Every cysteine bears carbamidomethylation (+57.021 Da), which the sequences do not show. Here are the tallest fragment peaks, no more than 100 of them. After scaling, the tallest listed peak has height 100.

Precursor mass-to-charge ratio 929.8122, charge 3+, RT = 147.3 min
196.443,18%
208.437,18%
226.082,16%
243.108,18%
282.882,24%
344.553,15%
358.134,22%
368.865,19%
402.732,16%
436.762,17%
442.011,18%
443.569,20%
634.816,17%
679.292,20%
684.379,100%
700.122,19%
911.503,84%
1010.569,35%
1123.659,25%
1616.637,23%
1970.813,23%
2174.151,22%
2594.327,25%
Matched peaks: b2-NH3 at 226.082; b2 at 243.108; b3 at 358.134; y6 at 684.379; y8 at 911.503; y9 at 1010.569; y10 at 1123.659
Best candidate: NQDFQTALHSLDFFLVNLPNNAIR
How sure: 90%
Calculated mass: 2786.4140 Da
Mass error: +0.3 ppm
Backbone bonds with an ion: 6 of 23
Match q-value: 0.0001
Species: Sparus aurata
Precursor neutral mass: 2786.415 Da

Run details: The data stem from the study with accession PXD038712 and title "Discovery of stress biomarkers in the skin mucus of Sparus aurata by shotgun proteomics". This one is from Sparus aurata. Recorded for this sample: material: skin mucus; treatment: hypoxia. Protease: trypsin. The mass spectrometer was Q Exactive.